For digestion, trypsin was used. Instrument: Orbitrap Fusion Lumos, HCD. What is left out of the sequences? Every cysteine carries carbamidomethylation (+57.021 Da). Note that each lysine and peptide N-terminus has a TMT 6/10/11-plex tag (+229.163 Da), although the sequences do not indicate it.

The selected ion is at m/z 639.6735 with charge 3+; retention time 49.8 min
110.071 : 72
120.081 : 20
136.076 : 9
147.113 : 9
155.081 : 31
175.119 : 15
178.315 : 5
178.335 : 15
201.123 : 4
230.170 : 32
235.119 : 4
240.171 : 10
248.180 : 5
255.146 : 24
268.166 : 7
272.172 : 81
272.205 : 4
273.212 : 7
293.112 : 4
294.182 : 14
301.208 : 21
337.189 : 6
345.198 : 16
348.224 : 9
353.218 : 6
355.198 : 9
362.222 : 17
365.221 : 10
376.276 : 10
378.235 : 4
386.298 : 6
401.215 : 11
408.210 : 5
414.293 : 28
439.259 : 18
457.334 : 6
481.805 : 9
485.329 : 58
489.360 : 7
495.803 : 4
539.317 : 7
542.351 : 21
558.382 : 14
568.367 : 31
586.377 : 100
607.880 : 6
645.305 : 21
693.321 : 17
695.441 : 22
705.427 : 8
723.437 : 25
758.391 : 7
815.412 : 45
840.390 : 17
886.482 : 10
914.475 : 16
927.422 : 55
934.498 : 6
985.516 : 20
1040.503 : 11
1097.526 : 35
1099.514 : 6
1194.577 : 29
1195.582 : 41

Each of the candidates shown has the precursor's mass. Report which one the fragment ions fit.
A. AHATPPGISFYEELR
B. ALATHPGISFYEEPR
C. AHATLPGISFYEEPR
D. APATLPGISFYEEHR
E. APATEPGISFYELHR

Which one? B, ALATHPGISFYEEPR.

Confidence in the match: 0.99
Matched peaks:
110.071 → immonium H
120.081 → immonium F
136.076 → immonium Y
155.081 → internal PG
175.119 → y1+
201.123 → internal IS
230.170 → whole tag
235.119 → internal HP
255.146 → y2-NH3+
268.166 → internal PGI
272.172 → y2+
273.212 → a1+
293.112 → internal YE
301.208 → b1+
353.218 → b5-H2O++
355.198 → internal PGIS
362.222 → b5++
386.298 → a2+
401.215 → y3+
414.293 → b2+
439.259 → b7++
457.334 → a3+
485.329 → b3+
495.803 → b8++
539.317 → b9++
558.382 → a4+
568.367 → b4-H2O+
586.377 → b4+
693.321 → y5+
695.441 → a5+
705.427 → b5-H2O+
723.437 → b5+
840.390 → y6+
927.422 → y7+
1040.503 → y8+
1097.526 → y9+
1194.577 → y10+
1195.582 → y10+ 13C